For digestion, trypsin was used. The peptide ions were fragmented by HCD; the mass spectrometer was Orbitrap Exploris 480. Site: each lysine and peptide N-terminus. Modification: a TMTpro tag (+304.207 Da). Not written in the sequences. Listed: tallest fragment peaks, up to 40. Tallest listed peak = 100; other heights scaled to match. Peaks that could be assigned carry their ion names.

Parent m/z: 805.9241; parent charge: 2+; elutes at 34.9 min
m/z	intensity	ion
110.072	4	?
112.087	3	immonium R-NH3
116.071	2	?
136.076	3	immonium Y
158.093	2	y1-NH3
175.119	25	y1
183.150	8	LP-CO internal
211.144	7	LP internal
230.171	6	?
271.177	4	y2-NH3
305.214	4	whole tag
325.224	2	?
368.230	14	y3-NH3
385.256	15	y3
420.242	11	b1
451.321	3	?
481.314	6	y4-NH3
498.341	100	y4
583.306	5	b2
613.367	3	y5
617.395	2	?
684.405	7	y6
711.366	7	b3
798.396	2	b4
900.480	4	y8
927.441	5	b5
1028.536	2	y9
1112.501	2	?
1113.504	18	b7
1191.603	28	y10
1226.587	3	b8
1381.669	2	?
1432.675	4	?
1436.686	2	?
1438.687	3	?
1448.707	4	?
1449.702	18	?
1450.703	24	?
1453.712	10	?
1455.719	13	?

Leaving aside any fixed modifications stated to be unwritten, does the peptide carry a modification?
No, there is none to report.

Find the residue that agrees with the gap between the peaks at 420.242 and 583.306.
The interval measures 163.064 and matches tyrosine (Y), residue mass 163.063.

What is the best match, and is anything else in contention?
1. DYQSEADLPIR (99%)

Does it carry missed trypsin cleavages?
None.